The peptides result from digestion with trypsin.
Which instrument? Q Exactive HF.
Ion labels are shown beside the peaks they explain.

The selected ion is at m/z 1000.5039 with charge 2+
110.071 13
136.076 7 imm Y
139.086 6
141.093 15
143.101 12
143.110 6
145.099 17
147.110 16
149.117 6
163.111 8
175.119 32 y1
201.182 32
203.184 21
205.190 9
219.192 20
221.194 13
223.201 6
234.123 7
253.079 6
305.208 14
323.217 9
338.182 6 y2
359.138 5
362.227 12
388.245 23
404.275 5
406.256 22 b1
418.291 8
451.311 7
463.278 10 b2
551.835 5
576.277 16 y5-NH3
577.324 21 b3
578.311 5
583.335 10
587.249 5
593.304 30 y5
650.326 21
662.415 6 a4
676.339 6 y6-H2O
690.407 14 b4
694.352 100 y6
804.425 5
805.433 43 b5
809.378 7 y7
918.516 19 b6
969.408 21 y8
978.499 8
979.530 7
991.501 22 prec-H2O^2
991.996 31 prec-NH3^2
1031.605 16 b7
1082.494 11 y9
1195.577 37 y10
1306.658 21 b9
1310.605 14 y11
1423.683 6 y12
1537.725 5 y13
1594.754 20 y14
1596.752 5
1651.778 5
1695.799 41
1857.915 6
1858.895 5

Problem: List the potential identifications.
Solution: [iTRAQ8plex]-TGNLDLIC[Carbamidomethyl]DTPGTYR
P(correct): 0.99

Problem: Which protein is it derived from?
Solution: Carboxypeptidase (C7M84_002022, A0A423TS39), residues 198 to 212.